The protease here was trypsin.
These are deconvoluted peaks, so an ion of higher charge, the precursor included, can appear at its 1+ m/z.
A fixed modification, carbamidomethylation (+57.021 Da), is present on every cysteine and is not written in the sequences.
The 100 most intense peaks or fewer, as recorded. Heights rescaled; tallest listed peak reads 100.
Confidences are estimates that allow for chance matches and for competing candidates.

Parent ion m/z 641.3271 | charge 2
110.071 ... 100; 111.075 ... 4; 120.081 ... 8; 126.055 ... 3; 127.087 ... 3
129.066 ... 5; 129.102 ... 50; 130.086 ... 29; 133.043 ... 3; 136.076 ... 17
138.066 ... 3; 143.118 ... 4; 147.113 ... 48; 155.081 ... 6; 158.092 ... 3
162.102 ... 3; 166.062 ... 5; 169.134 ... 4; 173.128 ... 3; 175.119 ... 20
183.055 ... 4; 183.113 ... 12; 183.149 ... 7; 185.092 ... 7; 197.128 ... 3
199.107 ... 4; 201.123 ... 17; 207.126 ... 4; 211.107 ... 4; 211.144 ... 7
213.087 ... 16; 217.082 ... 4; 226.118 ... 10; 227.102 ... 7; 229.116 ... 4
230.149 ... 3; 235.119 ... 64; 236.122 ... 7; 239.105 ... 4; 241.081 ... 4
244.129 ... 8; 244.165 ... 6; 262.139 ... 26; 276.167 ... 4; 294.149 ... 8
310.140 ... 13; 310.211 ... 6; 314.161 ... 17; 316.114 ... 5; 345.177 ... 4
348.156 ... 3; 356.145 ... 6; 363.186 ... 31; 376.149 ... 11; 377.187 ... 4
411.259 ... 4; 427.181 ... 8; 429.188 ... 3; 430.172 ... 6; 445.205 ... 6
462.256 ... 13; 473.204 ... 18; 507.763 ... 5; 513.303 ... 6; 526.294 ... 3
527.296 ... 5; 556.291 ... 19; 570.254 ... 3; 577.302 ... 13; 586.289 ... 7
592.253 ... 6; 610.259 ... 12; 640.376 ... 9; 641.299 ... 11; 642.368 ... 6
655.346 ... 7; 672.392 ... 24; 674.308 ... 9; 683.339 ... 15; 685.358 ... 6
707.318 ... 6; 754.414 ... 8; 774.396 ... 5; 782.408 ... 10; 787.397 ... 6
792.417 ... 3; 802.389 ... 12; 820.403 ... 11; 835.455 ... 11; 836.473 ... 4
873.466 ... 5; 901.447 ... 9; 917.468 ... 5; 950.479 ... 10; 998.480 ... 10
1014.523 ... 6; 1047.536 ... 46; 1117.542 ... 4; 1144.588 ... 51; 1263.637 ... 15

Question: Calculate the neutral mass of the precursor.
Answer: 1280.640 Da = 2 × (m/z − 1.00728).

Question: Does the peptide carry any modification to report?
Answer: No, there is none to report.

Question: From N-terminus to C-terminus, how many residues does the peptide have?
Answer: It contains 11 residues.

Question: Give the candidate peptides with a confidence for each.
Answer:
  HPPDYPIVTDK (99%)

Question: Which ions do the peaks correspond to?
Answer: 110.071: immonium H, 235.119: b2, 1144.588: y10, 129.102: y1-H2O, 147.113: y1, 1047.536: y9, 363.186: y3, 130.086: y1-NH3, 262.139: y2, 672.392: y6, 473.204: internal PPDY, 314.161: b3-H2O, 136.076: immonium Y, 201.123: internal VT, 213.087: internal PD, 683.339: internal PPDYPI, 462.256: y4, 310.140: internal PPD, 610.259: b5, 802.389: b7-H2O, 183.113: internal VT-H2O, 835.455: y7, 820.403: b7, 376.149: internal PDY, 950.479: y8, 901.447: b8-H2O, 244.129: y2-H2O, 211.144: internal PI, 586.289: internal PDYPI, 183.149: internal PI-CO, 236.122: b2 iso1, 185.092: internal PD-CO, 310.211: internal PIV, 685.358: internal PDYPIV, 707.318: b6, 592.253: b5-H2O, 111.075: immonium H iso1, 411.259: internal PIVT, 217.082: internal TD, 345.177: y3-H2O, 207.126: a2, 429.188: b4-H2O, 570.254: internal PPDYP, 173.128: internal VT-CO

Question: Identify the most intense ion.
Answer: At m/z 110.071 the ion is immonium H, which denotes the immonium ion of histidine.

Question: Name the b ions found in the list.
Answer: b2, b5, b6 and b7.

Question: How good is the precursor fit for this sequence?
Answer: We calculate m/z 641.3273, so the error is -0.4 ppm.

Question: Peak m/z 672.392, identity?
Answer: The ion observed at m/z 672.392 is y6. It represents the last 6 residues (PIVTDK), charge 1+.